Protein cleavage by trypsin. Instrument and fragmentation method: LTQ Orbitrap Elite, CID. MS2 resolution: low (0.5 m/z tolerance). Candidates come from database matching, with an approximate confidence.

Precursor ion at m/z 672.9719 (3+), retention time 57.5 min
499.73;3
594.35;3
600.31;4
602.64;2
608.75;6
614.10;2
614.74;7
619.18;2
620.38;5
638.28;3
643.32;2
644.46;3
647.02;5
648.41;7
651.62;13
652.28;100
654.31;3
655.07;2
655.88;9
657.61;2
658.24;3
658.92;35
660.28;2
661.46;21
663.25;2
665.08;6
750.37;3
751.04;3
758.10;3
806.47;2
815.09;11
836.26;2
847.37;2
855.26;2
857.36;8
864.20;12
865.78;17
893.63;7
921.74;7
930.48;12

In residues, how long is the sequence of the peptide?
The peptide has 17 residues.

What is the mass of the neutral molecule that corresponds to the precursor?
Evaluating 3 × (m/z − 1.00728) gives 2015.894 Da.

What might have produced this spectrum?
  SAETEK[Carbamyl]EMATMKEEFGR (prob. 0.85)

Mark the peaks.
600.31 → y10++
655.88 → y11-H2O++
661.46 → a6
750.37 → y12++
815.09 → y13++
865.78 → y14++

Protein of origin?
Myosin-7 (Myh7, Q91Z83), residues 842 to 858.